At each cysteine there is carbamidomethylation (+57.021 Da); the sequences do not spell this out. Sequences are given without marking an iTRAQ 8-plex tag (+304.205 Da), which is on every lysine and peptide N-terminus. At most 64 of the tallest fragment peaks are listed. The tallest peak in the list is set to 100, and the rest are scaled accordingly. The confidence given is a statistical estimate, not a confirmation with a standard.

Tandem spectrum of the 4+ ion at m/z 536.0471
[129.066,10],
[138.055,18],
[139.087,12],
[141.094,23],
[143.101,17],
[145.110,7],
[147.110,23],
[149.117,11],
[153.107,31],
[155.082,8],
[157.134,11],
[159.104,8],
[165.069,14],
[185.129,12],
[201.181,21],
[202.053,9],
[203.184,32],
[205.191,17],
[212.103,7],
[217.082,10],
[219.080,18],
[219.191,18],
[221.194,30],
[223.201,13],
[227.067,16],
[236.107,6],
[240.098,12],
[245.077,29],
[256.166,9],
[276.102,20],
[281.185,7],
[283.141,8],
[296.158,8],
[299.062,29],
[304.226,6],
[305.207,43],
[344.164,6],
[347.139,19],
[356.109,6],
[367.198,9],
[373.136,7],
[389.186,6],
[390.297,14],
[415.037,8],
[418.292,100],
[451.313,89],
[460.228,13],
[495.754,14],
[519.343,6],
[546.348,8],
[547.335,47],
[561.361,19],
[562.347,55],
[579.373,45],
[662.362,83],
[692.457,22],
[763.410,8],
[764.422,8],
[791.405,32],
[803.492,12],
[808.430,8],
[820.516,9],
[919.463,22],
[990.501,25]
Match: IEDEQALAM(ox)QLQK
Conf.: 0.99
Mods: oxidation on M9
Calculated mass: 2140.1659 Da
Mass error: -3.1 ppm
Share of listed intensity explained: 59%
Order not shown by the fragments: L7-M9
Marked peaks: 157.134 -> int AL-CO | 185.129 -> int AL | 217.082 -> int ED-CO | 219.080 -> int AM(ox) | 227.067 -> int ED-H2O | 245.077 -> int ED | 256.166 -> int ALA | 276.102 -> int M(ox)Q | 347.139 -> int AM(ox)Q | 373.136 -> int DEQ | 389.186 -> int M(ox)QL | 390.297 -> a1 | 418.292 -> b1 | 451.313 -> y1 | 519.343 -> a2 | 547.335 -> b2 | 561.361 -> y2-H2O | 562.347 -> y2-NH3 | 579.373 -> y2 | 662.362 -> b3 | 692.457 -> y3 | 763.410 -> a4 | 791.405 -> b4 | 803.492 -> y4-NH3 | 820.516 -> y4 | 919.463 -> b5 | 990.501 -> b6

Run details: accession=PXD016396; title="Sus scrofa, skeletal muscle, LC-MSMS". The sample originates from Sus scrofa domesticus. Experimental condition: run type: fraction series; strain: Duroc x Landrace x Large White crossbred; material: longissimus dorsi skeletal muscle; multiplexed diets: control (1.31% lysine), lysine deficiency (0.83% lysine), lysine rescue, pooled reference; fraction: 10. Digestion of the proteins employed trypsin. Instrument and fragmentation method: Orbitrap Fusion, HCD.